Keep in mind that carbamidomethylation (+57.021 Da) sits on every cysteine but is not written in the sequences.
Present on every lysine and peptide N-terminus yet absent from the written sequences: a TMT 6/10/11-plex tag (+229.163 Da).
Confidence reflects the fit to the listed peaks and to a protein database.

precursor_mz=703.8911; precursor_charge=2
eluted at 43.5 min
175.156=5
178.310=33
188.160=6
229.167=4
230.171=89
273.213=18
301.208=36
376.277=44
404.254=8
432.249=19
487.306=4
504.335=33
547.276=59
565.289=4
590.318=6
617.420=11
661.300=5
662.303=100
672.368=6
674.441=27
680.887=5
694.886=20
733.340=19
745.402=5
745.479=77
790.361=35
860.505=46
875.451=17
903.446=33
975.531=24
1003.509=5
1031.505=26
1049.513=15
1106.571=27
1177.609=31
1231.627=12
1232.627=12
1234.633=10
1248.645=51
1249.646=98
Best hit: AMDDAGLQK - high, 99%
Modified residues: only the fixed ones; Molecular formula: C54[13C]8H105N13[15N]2O19S; Intensity explained: 72%; Measured neutral mass: 1405.768 Da; Stretches of unproven order: none
Fragment ions: {"y1": 376.277, "y2": 504.335, "y3": 617.420, "y4": 674.441, "y5": 745.479, "y6": 860.505, "y7": 975.531, "y8": 1106.571, "b1": 301.208, "b2": 432.249, "b3": 547.276, "b4": 662.303, "b5": 733.340, "b6": 790.361, "b7": 903.446, "b8": 1031.505, "y2-NH3": 487.306, "a1": 273.213, "a2": 404.254, "a7": 875.451, "a8": 1003.509, "p-H2O^2": 694.886, "whole tag": 230.171}

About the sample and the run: Sample source (organism): Arabidopsis thaliana. The sample: strain: Col-4; material: seedlings; genotype: wild type; medium: half-strength Murashige and Skoog, 1% sucrose, agar; fraction: 5. Digestion was done with trypsin. Fragmentation by HCD; spectra measured on Orbitrap Fusion Lumos.